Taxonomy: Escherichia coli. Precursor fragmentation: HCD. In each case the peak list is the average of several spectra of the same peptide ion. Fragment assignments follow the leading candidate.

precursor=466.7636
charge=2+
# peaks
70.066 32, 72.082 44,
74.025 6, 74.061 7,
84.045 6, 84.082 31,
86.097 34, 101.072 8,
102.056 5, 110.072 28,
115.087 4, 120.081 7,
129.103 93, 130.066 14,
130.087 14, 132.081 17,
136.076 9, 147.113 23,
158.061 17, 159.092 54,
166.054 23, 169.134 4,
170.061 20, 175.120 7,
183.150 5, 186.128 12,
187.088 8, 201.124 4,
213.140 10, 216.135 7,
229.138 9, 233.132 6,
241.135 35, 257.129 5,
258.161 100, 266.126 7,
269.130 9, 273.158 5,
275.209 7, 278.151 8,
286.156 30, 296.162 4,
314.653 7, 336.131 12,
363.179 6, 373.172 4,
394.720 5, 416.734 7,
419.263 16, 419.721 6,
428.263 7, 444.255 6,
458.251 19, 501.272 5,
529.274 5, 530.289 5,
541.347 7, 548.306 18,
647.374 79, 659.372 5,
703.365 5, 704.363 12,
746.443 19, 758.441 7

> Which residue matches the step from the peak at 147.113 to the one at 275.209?
Gap: 128.096 | Match: lysine (K) | Residue mass: 128.095

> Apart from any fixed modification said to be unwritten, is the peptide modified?
The answer is no.

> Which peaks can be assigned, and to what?
72.082 imm(V); 84.045 imm(E-H2O); 84.082 imm(K-NH3); 102.056 imm(E); 129.103 y1-H2O; 130.087 y1-NH3; 147.113 y1; 159.092 imm(W); 216.135 SK internal; 258.161 a2; 273.158 GSK internal; 275.209 y2; 286.156 b2; 373.172 VEGS internal; 419.263 y4; 458.251 precursor-NH3++; 548.306 y5; 647.374 y6; 746.443 y7

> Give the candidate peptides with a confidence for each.
WVVEGSKK - 0.99